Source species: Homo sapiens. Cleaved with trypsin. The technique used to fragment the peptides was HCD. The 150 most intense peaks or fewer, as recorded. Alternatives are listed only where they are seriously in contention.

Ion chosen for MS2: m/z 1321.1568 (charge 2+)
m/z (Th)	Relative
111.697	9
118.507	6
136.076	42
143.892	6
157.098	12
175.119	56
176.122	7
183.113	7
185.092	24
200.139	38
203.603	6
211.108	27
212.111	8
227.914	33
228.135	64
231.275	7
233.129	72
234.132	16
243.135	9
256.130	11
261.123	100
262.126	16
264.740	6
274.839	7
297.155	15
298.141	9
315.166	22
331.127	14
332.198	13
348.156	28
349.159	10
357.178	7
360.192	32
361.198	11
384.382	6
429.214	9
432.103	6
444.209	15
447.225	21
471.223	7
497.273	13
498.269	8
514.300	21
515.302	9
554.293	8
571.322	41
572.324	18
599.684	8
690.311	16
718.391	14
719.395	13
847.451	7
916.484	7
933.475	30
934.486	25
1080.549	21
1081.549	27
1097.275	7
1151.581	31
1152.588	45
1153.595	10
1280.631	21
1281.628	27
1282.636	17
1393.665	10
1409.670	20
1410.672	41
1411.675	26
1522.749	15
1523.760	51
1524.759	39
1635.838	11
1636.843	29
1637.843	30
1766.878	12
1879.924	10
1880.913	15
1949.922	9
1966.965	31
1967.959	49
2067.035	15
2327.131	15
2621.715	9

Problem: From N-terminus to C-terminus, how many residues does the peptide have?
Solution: 21 residues.

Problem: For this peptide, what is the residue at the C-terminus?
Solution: Arginine, R.

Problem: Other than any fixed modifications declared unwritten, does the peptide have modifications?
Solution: Yes - a TMT 6/10/11-plex tag on the N-terminus.

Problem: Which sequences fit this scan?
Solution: [TMT6plex]-SPYVSNELLEEAFSQFGPIER
ID confidence: 0.90

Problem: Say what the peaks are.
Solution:
m/z 136.076: imm(Y)
m/z 175.119: y1
m/z 176.122: y1 isotope
m/z 331.127: internal SNE
m/z 348.156: internal EAF
m/z 349.159: internal EAF isotope
m/z 357.178: internal NEL
m/z 360.192: internal PYV
m/z 361.198: internal PYV isotope
m/z 444.209: internal SNEL
m/z 447.225: internal PYVS
m/z 497.273: y4-NH3
m/z 514.300: y4
m/z 515.302: y4 isotope
m/z 554.293: y5-NH3
m/z 571.322: y5
m/z 572.324: y5 isotope
m/z 690.311: internal PYVSNE
m/z 718.391: y6
m/z 933.475: y8
m/z 934.486: y8 isotope
m/z 1080.549: y9
m/z 1081.549: y9 isotope
m/z 1151.581: y10
m/z 1280.631: y11
m/z 1281.628: y11 isotope
m/z 1282.636: y11 2nd isotope
m/z 1409.670: y12
m/z 1522.749: y13
m/z 1635.838: y14

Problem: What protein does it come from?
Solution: Splicing factor, proline- and glutamine-rich (SFPQ, P23246), residues 379 to 399.

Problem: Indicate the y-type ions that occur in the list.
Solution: y1, y4, y5, y6, y8, y9, y10, y11, y12, y13 and y14.